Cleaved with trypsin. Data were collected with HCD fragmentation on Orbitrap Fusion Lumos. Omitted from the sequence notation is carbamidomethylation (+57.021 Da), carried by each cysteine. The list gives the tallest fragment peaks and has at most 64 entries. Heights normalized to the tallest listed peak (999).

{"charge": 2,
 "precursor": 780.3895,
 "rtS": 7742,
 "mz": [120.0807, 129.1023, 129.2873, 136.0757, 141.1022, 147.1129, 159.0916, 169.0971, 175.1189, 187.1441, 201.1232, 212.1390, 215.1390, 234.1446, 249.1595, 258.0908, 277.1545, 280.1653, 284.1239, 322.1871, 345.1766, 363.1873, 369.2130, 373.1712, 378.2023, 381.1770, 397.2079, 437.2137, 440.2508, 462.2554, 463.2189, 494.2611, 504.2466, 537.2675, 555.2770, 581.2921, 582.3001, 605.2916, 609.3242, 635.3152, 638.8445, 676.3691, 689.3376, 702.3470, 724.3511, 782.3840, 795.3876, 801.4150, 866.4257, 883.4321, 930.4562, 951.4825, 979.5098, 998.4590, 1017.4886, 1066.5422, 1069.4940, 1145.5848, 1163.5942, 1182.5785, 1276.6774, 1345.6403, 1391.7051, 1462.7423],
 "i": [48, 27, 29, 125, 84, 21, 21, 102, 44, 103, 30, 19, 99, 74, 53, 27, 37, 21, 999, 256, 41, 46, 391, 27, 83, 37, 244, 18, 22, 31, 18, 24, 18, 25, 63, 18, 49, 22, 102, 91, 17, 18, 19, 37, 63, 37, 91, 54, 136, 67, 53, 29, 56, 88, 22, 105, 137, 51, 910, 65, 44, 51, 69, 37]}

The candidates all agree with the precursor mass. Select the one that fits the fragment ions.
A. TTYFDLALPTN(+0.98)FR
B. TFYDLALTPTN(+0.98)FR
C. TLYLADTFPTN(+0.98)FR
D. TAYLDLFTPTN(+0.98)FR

Choice C (TLYLADTFPTN(+0.98)FR). The b and y ions that match come to 4 for A, 4 for B, 12 for C and 5 for D.

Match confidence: 99%
Ion assignments: 120.0807 (immonium F), 136.0757 (immonium Y), 175.1189 (y1), 187.1441 (a2), 215.1390 (b2), 322.1871 (y2), 378.2023 (b3), 437.2137 (y3), 463.2189 (internal-YLAD), 635.3152 (y5), 782.3840 (y6), 883.4321 (y7), 998.4590 (y8), 1069.4940 (y9), 1182.5785 (y10), 1345.6403 (y11)